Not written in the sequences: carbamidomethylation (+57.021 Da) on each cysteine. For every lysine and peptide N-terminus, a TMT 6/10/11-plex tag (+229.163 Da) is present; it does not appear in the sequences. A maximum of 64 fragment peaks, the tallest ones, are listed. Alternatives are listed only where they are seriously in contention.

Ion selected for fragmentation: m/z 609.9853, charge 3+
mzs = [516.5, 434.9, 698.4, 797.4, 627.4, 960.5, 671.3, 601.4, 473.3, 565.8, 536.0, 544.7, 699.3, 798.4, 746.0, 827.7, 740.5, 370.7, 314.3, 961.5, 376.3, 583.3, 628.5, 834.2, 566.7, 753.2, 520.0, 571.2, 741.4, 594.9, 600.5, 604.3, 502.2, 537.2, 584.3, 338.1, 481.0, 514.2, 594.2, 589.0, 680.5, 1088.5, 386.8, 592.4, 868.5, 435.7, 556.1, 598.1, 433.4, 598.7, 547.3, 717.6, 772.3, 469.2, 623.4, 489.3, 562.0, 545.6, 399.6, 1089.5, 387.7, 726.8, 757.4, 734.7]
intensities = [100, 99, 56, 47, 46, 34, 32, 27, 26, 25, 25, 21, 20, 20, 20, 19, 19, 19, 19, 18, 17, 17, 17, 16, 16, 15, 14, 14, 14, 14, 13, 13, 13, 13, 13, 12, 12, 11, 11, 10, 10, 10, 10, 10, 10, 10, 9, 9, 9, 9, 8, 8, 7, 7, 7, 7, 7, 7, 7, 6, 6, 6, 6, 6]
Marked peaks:
b3++: 314.3
y6++: 399.6
b5++: 434.9
y3: 469.2
y7++: 481.0
b6++: 516.5
b7++: 565.8
y4: 583.3
y9++: 601.4
precursor-H2O+++: 604.3
b8++: 623.4
b3: 627.4
b3 isotope: 628.5
b9++: 680.5
y5: 698.4
y5 isotope: 699.3
b4: 740.5
b10++: 746.0
y6: 797.4
y6 isotope: 798.4
b11++: 827.7
b5: 868.5
y7: 960.5
y7 isotope: 961.5
y8: 1088.5
y8 isotope: 1089.5
Ranked matches:
1) HFIIQYVDNMYR | 99%
Modifications: only the fixed ones
Molecular formula: C82[13C]4H127N20[15N]O21S
Calculated monoisotopic mass: 1826.9341 Da
Bonds covered: 9 of 11
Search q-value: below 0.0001
Species: Homo sapiens
Precursor neutral mass: 1826.934 Da
Residues whose order the peaks leave open: H1-I3

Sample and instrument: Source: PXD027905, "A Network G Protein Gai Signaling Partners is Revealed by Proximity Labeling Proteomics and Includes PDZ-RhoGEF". Species of origin: Homo sapiens. The protease here was trypsin. Mass spectrometer Orbitrap Fusion, fragmentation CID. The fragment scans are low resolution (about ±0.5 m/z).